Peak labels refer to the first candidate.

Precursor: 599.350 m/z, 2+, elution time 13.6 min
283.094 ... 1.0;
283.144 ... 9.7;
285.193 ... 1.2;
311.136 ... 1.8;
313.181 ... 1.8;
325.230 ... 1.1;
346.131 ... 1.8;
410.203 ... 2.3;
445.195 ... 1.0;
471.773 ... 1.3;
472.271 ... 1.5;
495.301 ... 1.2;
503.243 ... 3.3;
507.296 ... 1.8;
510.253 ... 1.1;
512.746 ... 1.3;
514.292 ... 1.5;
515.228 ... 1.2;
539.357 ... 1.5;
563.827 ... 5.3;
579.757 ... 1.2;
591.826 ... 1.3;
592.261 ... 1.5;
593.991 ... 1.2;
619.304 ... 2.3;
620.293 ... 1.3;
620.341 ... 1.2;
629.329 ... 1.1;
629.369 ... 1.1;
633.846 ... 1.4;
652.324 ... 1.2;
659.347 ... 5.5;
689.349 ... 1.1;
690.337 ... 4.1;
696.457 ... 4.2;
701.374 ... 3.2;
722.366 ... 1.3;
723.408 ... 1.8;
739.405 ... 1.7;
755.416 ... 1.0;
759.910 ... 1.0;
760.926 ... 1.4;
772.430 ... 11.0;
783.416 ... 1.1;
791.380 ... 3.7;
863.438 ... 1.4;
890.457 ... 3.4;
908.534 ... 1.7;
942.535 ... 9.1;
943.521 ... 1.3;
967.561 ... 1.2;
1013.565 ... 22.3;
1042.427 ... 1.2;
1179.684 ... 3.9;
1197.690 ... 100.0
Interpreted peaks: 285.193 a4; 313.181 b4; 471.773 y9(2+); 503.243 y5; 507.296 y10(2+); 539.357 b6; 563.827 y11(2+); 659.347 y6; 755.416 y7-17; 772.430 y7; 942.535 y9; 1013.565 y10; 1197.690 prec
Candidate peptides:
1) ALAGLIRPDSGK	confident, 99%
Molecular formula: C52H92N16O16
Intensity explained: 67%
Backbone bonds with an ion: 7 of 11
Protein: ABC transporter related (Amuc_0055, B2ULB2)
Measured neutral mass: 1196.685 Da
Order not shown by the fragments: P8-K12

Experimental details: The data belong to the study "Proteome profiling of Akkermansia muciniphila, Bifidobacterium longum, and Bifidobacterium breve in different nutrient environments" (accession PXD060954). Source organism: Akkermansia muciniphila ATCC BAA-835. The proteins had been digested by trypsin. Tandem mass spectra were obtained on timsTOF Pro.